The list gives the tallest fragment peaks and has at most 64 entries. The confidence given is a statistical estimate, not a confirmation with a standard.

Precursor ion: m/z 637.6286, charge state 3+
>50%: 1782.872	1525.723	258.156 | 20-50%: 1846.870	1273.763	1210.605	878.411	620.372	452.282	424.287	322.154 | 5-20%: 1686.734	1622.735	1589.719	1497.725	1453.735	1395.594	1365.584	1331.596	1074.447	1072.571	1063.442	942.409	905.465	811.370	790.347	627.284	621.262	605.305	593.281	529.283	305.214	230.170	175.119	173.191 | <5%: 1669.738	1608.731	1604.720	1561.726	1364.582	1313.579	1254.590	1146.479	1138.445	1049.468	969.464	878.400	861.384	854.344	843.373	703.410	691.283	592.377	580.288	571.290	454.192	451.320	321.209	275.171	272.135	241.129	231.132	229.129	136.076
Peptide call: [+304.2071]-FPAM[+15.9949]SDAYDRDM[+15.9949]R (99%)
Mods: a TMTpro tag on the N-terminus, oxidation on M4 and oxidation on M12 | Chemical formula: C74[13C]7H124N20[15N]2O27S2 | Calculated mass: 1909.8623 Da | Precursor mass error: +0.9 ppm | Share of listed intensity explained: 54% | Backbone bonds with an ion: 6 of 12 | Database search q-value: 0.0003
Fragment matches: y1 at 175.119, y2 at 322.154, y4 at 593.281, y7 at 942.409, b1 at 452.282, b3 at 620.372, b6 at 969.464, b11 at 1589.719, y2-CH4SO at 258.156, y4-CH4SO at 529.283, y5-NH3 at 691.283, y6-NH3 at 854.344, y7-CH4SO at 878.411, y12-CH4SO at 1395.594, b4-CH4SO at 703.410, b6-CH4SO at 905.465, b9-CH4SO at 1254.590, b11-CH4SO at 1525.723, a1 at 424.287, a3 at 592.377, a11 at 1561.726, imm Y at 136.076, whole tag at 305.214

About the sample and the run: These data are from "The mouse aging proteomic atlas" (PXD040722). This sample is of Mus musculus origin. Sample conditions: strain: C57BL/6J; genotype: wild type; mixed in run: ages 6, 15, 24 and 30 months. Digest: trypsin. The experiment used Orbitrap Fusion Lumos as its mass spectrometer.